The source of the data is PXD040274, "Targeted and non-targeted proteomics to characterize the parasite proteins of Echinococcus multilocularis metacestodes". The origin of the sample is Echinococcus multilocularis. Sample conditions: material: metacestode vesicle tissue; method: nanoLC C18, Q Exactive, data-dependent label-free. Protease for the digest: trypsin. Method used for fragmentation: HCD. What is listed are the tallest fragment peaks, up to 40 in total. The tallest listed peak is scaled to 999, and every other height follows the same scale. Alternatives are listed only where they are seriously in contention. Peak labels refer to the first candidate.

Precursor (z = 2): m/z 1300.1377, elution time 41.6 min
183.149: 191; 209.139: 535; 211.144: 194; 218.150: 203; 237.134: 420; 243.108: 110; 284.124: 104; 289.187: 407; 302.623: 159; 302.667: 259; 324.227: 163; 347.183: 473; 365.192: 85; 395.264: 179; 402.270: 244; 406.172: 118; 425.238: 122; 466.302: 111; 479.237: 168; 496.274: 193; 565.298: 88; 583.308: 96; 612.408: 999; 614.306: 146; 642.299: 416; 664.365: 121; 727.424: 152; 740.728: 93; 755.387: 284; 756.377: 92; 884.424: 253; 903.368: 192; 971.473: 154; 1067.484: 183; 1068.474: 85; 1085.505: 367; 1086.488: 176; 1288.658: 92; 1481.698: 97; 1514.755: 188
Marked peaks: 183.149 int PL-CO, 209.139 a2, 211.144 int PL, 218.150 y2, 237.134 b2, 243.108 int QN, 284.124 int PEG, 289.187 y3, 324.227 int PLL, 347.183 b3-H2O, 365.192 b3, 395.264 int PLLA, 402.270 y4, 406.172 int QNY, 466.302 int PLLAA, 479.237 b4, 612.408 y6, 614.306 a5, 642.299 b5, 727.424 y7, 755.387 b6, 884.424 b7, 1067.484 b9-H2O, 1068.474 b9-NH3, 1085.505 b9, 1288.658 y12, 1481.698 b13, 1514.755 y14
Top hit: HVQNYLESNPEGLFEDDPLLAAK, probability 0.99
Formula: C116H175N29O39
Calculated mass: 2598.2602 Da
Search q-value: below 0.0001
Protein's organism: Echinococcus multilocularis
Precursor neutral mass: 2598.261 Da
Residues whose order the peaks leave open: H1-V2, S8-N9, P10-E11, G12-L13, F14-D16, P18-L19, A22-K23